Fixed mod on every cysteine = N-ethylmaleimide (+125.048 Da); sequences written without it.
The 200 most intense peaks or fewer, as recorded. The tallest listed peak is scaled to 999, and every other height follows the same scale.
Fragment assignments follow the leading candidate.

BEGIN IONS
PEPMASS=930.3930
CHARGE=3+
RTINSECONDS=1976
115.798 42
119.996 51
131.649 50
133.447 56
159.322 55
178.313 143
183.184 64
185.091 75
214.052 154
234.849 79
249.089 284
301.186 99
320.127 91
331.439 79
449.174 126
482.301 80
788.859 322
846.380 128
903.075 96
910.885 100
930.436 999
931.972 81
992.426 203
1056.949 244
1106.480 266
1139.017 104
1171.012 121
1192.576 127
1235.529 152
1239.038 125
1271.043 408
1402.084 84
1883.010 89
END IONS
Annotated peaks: [(301.19, "y3"), (1192.58, "y10"), (788.86, "y14 2+"), (846.38, "y15 2+"), (910.89, "y16 2+"), (992.43, "y17 2+"), (1056.95, "y18 2+"), (1106.48, "y19 2+"), (1171.01, "y20 2+"), (1235.53, "y21 2+"), (1271.04, "y22 2+"), (249.09, "b2"), (320.13, "b3"), (449.17, "b4"), (1239.04, "y22-CH4SO 2+"), (185.09, "b2-CH4SO")]
Best hit: TM[+15.9949]AEEVEYEDGPDDQGQM[+15.9949]FQRPGK
Est. probability: 0.90
Alternatives: none close
Matched intensity: 55%; Bonds covered: 11 of 23; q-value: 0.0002; Precursor neutral mass: 2788.157 Da

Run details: The study's record names Yarrowia lipolytica and Rhodotorula toruloides. Experimental condition: strain: IFO0880; material: cells; method: label-free data-dependent acquisition, Orbitrap Fusion Lumos. Proteolysis was carried out with trypsin. The method of fragmentation was HCD.